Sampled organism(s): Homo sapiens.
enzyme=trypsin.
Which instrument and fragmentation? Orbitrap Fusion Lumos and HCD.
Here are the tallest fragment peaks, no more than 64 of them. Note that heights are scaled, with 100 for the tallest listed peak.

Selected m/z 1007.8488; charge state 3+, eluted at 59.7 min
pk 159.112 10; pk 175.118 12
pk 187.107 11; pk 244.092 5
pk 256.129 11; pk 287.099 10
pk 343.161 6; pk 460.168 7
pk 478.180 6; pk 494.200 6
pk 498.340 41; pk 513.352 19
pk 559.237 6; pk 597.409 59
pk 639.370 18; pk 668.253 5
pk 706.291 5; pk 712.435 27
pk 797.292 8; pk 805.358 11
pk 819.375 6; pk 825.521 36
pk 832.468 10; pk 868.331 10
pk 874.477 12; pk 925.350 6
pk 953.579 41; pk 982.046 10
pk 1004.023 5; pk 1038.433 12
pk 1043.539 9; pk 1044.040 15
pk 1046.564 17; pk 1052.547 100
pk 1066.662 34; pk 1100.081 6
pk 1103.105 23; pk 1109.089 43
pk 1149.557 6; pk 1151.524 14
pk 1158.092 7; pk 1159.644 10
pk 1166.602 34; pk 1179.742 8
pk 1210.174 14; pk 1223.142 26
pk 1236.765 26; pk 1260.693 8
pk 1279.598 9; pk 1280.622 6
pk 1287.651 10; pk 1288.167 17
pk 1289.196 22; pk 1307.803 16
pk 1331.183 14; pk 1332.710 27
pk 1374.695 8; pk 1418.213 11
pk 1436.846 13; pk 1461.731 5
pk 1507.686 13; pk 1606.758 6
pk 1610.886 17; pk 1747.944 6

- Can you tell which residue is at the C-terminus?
  R, arginine.

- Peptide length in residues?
  Residues: 28.

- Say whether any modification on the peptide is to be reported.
  Yes, the peptide bears propionamide on C15.

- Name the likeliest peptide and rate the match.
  {"VSSSSELDLPSGDHC[+71.0371]EAGLLQLDVPLLR": "90%"}

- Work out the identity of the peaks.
  a2 = 159.112, y1 = 175.118, b2 = 187.107, b3-H2O = 256.129, b4-H2O = 343.161, int. PSGDH = 494.200, y4 = 498.340, b6-H2O = 559.237, y5 = 597.409, y6 = 712.435, b8 = 805.358, y7 = 825.521, y15++ = 874.477, y8 = 953.579, y18++ = 1004.023, y19-H2O++ = 1043.539, y19-NH3++ = 1044.040, y19++ = 1052.547, y9 = 1066.662, y20-H2O++ = 1100.081, y20++ = 1109.089, y21-NH3++ = 1158.092, y21++ = 1166.602, y10 = 1179.742, y22++ = 1223.142, y11 = 1236.765, y12 = 1307.803, y24++ = 1331.183, y25++ = 1374.695, y26++ = 1418.213, y13 = 1436.846, y27++ = 1461.731, y14 = 1610.886, y15 = 1747.944

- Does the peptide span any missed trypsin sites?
  No site was missed.

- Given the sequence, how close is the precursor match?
  The theoretical value, m/z 1007.8448, yields a relative error of +4.0 ppm.

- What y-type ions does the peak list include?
  y1, y4, y5, y6, y7, y8, y9, y10, y11, y12, y13, y14, y15, y18, y19, y20, y21, y22, y24, y25, y26 and y27.